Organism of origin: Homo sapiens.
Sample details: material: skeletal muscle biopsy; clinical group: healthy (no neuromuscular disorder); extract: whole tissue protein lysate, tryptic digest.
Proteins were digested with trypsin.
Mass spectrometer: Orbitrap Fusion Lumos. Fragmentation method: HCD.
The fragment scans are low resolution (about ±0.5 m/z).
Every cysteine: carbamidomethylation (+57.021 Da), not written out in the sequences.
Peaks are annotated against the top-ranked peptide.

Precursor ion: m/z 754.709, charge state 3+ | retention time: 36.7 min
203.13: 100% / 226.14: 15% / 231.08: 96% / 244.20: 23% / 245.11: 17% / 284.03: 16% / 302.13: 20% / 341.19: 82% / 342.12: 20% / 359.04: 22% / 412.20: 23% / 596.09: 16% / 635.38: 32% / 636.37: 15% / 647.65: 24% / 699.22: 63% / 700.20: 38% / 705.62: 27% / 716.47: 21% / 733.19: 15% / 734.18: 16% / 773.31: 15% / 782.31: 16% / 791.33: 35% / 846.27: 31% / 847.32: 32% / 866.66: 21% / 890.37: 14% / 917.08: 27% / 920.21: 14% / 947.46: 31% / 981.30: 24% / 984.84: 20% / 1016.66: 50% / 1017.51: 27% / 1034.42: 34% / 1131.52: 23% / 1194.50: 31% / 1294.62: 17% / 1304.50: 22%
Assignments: y2 +PK = 244.20; y3 +P = 341.19; y6 +PM(ox)N = 699.22; y7 +F = 846.27; y11 = 1304.50; y15(2+) = 866.66; y16(2+) +T = 917.08; y17(3+) +A = 635.38; y18(2+) +G = 981.30; y19(2+) +A = 1016.66; b2 +TE = 231.08; b3 +A = 302.13; b4 +G = 359.04; b15(2+) = 782.31; y2-H2O = 226.14; b3-H2O = 284.03; b5-H2O = 412.20; b15-H2O(2+) = 773.31; a2 = 203.13; y6 isotope = 700.20
Best match: TEAGATVTVKDDQ(deam)VFPM(ox)NPPK [40%]; or TEAGATVTVKDDQVFPM(ox)N(deam)PPK [35%]; or TEAGATVTVKDDQ(deam)VFP(ox)MNPPK [10%]; or TEAGATVTVKDDQVFPM(ox)NPPK with an M+1 precursor [5%]
Protein's organism: Homo sapiens; Observed mass: 2261.105 Da